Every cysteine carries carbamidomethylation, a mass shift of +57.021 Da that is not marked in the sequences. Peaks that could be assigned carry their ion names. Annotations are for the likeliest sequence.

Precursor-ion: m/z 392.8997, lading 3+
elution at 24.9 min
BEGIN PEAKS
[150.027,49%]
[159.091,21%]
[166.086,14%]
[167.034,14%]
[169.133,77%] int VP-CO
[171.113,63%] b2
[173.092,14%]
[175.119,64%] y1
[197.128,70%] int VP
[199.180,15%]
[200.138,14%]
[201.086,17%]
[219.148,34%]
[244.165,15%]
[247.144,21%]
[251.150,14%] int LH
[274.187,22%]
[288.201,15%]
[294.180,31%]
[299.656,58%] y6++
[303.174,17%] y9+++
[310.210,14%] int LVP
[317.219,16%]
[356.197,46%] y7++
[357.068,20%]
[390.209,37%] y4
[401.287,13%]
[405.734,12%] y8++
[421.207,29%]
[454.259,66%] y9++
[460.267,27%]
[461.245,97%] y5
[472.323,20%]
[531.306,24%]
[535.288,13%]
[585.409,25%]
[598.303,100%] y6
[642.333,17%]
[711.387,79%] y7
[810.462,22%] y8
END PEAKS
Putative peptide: GLVPVLHAGSAR
ID confidence: secure
Molecular formula: C52H89N17O14 | Precursor mass error: -0.2 ppm | Intensity explained: 63% | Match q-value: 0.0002 | Precursor neutral mass: 1175.677 Da | Residues whose order the peaks leave open: G1-L2, G9-A11

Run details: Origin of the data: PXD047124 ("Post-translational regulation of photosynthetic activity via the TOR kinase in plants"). The biological source of the sample is Nicotiana benthamiana. The sample: material: leaf; treatment: biotin labelling; time: 30 min; extract: streptavidin enrichment of biotinylated proteins. Digestion: trypsin. Mass spectrometer: Q Exactive. Fragmentation method: HCD.